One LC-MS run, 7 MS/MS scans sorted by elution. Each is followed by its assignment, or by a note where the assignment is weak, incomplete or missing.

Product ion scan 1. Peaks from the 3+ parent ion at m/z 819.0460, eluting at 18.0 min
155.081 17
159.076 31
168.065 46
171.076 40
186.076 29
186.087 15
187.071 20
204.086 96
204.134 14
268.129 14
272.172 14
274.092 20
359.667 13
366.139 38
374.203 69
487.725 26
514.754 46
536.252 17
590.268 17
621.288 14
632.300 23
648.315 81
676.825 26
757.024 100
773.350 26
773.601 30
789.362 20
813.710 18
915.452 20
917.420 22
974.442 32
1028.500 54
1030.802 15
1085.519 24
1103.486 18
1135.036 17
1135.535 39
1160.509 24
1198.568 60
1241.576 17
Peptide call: GEP[Oxidation]GPQGHAGAQGPP[Oxidation]GP[Oxidation]P[Oxidation]GINGSP[Oxidation]GGK
Confidence: 0.35
Other candidates: none close
Peak annotations: [(757.024, "y25^3"), (648.315, "y14^2"), (374.203, "y4"), (1198.568, "y13"), (1028.500, "y11"), (514.754, "y11^2"), (171.076, "int P[Oxidation]G"), (1135.535, "y25^2 M+1"), (159.076, "a2"), (676.825, "y15^2"), (1160.509, "b13"), (1085.519, "y12"), (632.300, "y7"), (187.071, "b2"), (915.452, "y10"), (1103.486, "b12"), (1135.036, "y25^2"), (155.081, "int GP"), (590.268, "int P[Oxidation]GPQGH"), (186.087, "int QG"), (204.134, "y2"), (268.129, "int P[Oxidation]GP")]

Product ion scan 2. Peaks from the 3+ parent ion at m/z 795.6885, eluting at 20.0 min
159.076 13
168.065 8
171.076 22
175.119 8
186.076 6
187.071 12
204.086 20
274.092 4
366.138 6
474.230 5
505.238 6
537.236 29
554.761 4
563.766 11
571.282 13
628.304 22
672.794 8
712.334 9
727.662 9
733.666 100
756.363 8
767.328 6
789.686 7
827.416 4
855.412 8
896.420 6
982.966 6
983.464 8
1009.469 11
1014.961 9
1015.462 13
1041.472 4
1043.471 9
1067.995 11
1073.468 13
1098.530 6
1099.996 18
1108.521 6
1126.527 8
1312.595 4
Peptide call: GEP[Oxidation]GPGGRP[Oxidation]GFP[Oxidation]GTP[Oxidation]GM[Oxidation]QGPP[Oxidation]GER
Confidence: 0.20
Other candidates: GEP[Oxidation]GP[Oxidation]GGRPGFP[Oxidation]GTP[Oxidation]GM[Oxidation]QGPP[Oxidation]GER - 0.20
Localization is not certain.
Peak annotations (first sequence): [(733.666, "y22^3"), (537.236, "y10^2"), (628.304, "y6"), (1099.996, "y22^2"), (1073.468, "y10"), (159.076, "a2"), (1015.462, "y20^2 M+1"), (571.282, "y5"), (187.071, "b2"), (1009.469, "y10-CH4SO"), (1067.995, "y22-CH4SO^2"), (1014.961, "y20^2"), (1043.471, "y21^2"), (756.363, "y7"), (983.464, "y20-CH4SO^2 M+1"), (672.794, "y13^2"), (175.119, "y1"), (789.686, "precursor-H2O^3"), (505.238, "y10-CH4SO^2"), (982.966, "y20-CH4SO^2"), (896.420, "y9-CH4SO"), (474.230, "y4"), (1312.595, "b14"), (1041.472, "b11")]

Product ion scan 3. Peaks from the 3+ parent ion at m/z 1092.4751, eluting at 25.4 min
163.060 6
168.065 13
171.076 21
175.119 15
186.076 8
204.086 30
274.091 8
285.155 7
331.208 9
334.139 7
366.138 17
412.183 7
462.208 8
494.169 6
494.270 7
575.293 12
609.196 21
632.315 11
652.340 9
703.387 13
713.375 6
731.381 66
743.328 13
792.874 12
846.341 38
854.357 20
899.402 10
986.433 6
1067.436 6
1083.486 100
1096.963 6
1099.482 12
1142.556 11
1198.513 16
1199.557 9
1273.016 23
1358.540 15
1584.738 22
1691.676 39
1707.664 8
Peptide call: GPP[Oxidation]GHLGVP[Oxidation]GP[Oxidation]QGP[Oxidation]SGQP[Oxidation]GYC[Carbamidomethyl]DPSSC[Carbamidomethyl]SAYGVR
Confidence: 0.35
Other candidates: GP[Oxidation]PGHLGVP[Oxidation]GP[Oxidation]QGP[Oxidation]SGQP[Oxidation]GYC[Carbamidomethyl]DPSSC[Carbamidomethyl]SAYGVR - 0.30
Localization is not certain.
Peak annotations (first sequence): [(1083.486, "y10"), (731.381, "b8"), (1691.676, "y15"), (846.341, "y15^2"), (1273.016, "y24^2"), (1584.738, "b17"), (609.196, "int P[Oxidation]GYC[Carbamidomethyl]D"), (171.076, "int P[Oxidation]G"), (1198.513, "y11"), (1358.540, "y12"), (175.119, "y1"), (703.387, "a8"), (792.874, "b17^2"), (575.293, "b6"), (632.315, "b7"), (1142.556, "b12"), (899.402, "y8"), (331.208, "y3"), (652.340, "y6"), (462.208, "b5"), (412.183, "int P[Oxidation]GP[Oxidation]Q"), (334.139, "int P[Oxidation]GY"), (494.270, "y4"), (986.433, "y9"), (1067.436, "y20^2"), (1096.963, "b22^2"), (713.375, "b8-H2O"), (494.169, "int P[Oxidation]GYC[Carbamidomethyl]")]

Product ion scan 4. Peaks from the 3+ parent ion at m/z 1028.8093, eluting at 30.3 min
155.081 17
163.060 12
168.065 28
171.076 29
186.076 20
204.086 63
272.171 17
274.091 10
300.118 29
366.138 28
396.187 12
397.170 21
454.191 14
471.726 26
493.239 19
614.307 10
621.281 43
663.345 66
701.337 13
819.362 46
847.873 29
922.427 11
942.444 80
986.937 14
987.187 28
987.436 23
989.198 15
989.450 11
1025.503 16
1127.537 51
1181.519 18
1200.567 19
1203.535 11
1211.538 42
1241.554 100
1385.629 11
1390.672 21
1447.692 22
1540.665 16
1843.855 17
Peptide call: GLPGPP[Oxidation]GAP[Oxidation]GPQGFQGPP[Oxidation]GEP[Oxidation]GEP[Oxidation]GASGPMGPR
Confidence: 0.15
Other candidates: GLP[Oxidation]GPPGAP[Oxidation]GPQGFQGPP[Oxidation]GEP[Oxidation]GEP[Oxidation]GASGPMGPR - 0.15
Localization is not certain.
Peak annotations (first sequence): [(1241.554, "y13"), (942.444, "y10"), (663.345, "b8"), (819.362, "y17^2"), (621.281, "y13^2"), (1211.538, "y25^2"), (171.076, "int P[Oxidation]G"), (300.118, "int P[Oxidation]GE"), (847.873, "y18^2"), (471.726, "y10^2"), (1447.692, "b16"), (397.170, "int PP[Oxidation]GE"), (1390.672, "b15"), (493.239, "int PGPP[Oxidation]GA"), (1843.855, "b20"), (155.081, "int PG"), (272.171, "y2"), (1540.665, "y16"), (701.337, "y7"), (396.187, "int P[Oxidation]GPQ"), (614.307, "y6")]

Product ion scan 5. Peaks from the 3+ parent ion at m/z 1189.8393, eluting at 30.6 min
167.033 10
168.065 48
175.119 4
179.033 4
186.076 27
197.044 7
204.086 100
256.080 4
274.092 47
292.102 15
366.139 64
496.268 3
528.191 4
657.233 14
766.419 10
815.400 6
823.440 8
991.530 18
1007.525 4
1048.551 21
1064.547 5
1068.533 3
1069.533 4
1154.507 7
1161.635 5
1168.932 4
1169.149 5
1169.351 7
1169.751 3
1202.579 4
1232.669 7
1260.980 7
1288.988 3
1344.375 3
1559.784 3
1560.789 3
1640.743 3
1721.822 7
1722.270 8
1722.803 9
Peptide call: DDESC[Carbamidomethyl]PDLP[Oxidation]HSC[Carbamidomethyl]SC[Carbamidomethyl]SETNEVALGPAGPP[Oxidation]GGPGLR
Confidence: 0.10
Other candidates: DDESC[Carbamidomethyl]P[Oxidation]DLPHSC[Carbamidomethyl]SC[Carbamidomethyl]SETNEVALGPAGPP[Oxidation]GGPGLR - 0.10; DDESC[Carbamidomethyl]P[Oxidation]DLPHSC[Carbamidomethyl]SC[Carbamidomethyl]SETNEVALGPAGPPGGP[Oxidation]GLR - 0.10; DDESC[Carbamidomethyl]PDLP[Oxidation]HSC[Carbamidomethyl]SC[Carbamidomethyl]SETNEVALGPAGPPGGP[Oxidation]GLR - 0.10
Localization is not certain.
Peak annotations (first sequence): [(1048.551, "y12"), (991.530, "y11"), (766.419, "y8"), (823.440, "y9"), (1232.669, "y14"), (1161.635, "y13"), (175.119, "y1"), (496.268, "y11^2"), (1288.988, "b23^2")]

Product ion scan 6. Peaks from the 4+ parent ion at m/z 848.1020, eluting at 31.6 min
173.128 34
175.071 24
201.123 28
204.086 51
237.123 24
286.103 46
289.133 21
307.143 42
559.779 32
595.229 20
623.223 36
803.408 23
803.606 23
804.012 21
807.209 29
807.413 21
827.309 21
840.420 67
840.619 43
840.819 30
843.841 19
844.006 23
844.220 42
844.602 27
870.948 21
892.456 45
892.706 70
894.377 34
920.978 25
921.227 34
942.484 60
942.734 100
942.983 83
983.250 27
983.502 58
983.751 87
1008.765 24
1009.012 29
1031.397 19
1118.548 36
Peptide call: C[Carbamidomethyl]EVN[Ammonia-loss]HFGFGPEGC[Carbamidomethyl]KPC[Carbamidomethyl]DC[Carbamidomethyl]HPEGSLSLQC[Carbamidomethyl]K
Confidence: 0.35
Other candidates: none close
Peak annotations: [(892.456, "y8"), (307.143, "y2"), (1118.548, "y10"), (623.223, "b5"), (894.377, "y15^2"), (559.779, "y10^2"), (827.309, "b7"), (289.133, "y2-H2O"), (595.229, "a5"), (1031.397, "b9"), (843.841, "precursor-NH3^4")]

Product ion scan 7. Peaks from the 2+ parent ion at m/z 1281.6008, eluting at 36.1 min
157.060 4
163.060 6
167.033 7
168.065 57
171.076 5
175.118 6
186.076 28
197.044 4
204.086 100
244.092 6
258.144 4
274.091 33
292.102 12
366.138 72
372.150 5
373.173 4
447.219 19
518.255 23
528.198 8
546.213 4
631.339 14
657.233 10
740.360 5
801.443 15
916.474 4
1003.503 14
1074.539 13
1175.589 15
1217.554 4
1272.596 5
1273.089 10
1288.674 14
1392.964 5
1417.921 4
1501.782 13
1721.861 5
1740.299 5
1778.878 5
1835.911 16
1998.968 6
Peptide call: SSSSSGAYGGGYGGVLTASDGLLAGNEK
Confidence: 0.99
Other candidates: none close
Error: -0.4 ppm | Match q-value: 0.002
Peak annotations: [(518.255, "y5"), (447.219, "y4"), (1835.911, "y20"), (1175.589, "y12"), (801.443, "y8"), (631.339, "y6"), (1003.503, "y10"), (1288.674, "y13"), (1501.782, "y16"), (1074.539, "y11"), (1273.089, "precursor-NH3^2"), (1998.968, "y21"), (244.092, "b3-H2O"), (1272.596, "precursor-H2O^2"), (1778.878, "y19"), (372.150, "int AGNE"), (1721.861, "y18"), (916.474, "y9"), (258.144, "y2-H2O"), (373.173, "y3-NH3"), (157.060, "b2-H2O"), (546.213, "b7-H2O")]

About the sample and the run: Tissue samples come in paired C and N pieces from nine donors (G2–G10), possibly cancer and adjacent normal tissue. Plasma and RB samples were processed in triplicate with additional pretreatment variants (SMSC, RPR). Protease used: trypsin. MS2 fragmentation method: HCD.